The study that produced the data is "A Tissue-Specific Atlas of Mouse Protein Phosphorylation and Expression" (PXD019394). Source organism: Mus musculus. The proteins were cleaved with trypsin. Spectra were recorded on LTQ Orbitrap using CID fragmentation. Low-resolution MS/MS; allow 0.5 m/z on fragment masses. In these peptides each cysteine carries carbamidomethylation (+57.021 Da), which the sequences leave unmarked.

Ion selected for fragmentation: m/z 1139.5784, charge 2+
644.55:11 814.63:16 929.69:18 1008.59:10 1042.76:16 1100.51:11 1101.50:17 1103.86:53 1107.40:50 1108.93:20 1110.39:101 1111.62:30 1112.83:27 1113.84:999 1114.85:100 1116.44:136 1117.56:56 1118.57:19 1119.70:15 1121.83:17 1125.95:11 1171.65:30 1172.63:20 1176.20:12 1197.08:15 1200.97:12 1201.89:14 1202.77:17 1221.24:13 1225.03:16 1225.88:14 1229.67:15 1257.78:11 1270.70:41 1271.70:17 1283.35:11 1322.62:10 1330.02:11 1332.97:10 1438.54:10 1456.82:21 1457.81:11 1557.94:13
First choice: FESEDLTSVVELDGLLEINR (90%)
Mods: none; Chemical formula: C99H160N24O37; Error: +2.0 ppm; Bond coverage: 3 of 19; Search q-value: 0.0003; Protein: Cytoplasmic FMR1-interacting protein 1 (Cyfip1, Q7TMB8); Species: Mus musculus; Neutral mass: 2277.142 Da; Residues the ladder does not order: F1-T7, S8-V9, E11-R20
Assigned peaks:
- y10, 1171.65
- y11, 1270.70
- y13, 1456.82
- b10, 1107.40
- y10 isotope, 1172.63
- y11 isotope, 1271.70
- y13 isotope, 1457.81